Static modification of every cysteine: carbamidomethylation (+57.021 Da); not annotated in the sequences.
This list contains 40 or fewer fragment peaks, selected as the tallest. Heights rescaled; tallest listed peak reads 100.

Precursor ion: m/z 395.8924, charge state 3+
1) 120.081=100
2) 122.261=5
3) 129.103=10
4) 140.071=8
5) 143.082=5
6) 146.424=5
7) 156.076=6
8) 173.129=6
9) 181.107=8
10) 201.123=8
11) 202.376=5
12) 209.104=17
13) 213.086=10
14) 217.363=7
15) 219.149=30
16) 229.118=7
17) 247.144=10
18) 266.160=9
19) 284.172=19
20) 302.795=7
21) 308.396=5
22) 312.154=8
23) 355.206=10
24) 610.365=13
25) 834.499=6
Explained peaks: 120.081 = immonium F, 129.103 = y1-18, 143.082 = int AA, 173.129 = int TV-28, 181.107 = int AH-28, 201.123 = int TV, 209.104 = int AH, 219.149 = a2, 229.118 = int VE, 247.144 = b2, 266.160 = y2-18, 284.172 = y2, 355.206 = y3, 610.365 = y6
ID: FVETVAALAHK (90%)
Modifications: none
Chemical formula: C55H88N14O15
Theoretical neutral mass: 1184.6554 Da
Intensity explained: 78%
Protein's organism: Proteus mirabilis
Order taken from the database: F1-V2, E3-V5, A6-L8, H10-K11

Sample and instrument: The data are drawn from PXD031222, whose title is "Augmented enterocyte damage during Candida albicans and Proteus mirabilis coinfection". Organisms in this study: Candida albicans and Proteus mirabilis HI4320. Experimental condition: strain: HI4320; medium: KBM cell culture medium; treatment: none (unconditioned medium); time: 5 h. The protease used was trypsin. MS/MS acquired on Q Exactive HF.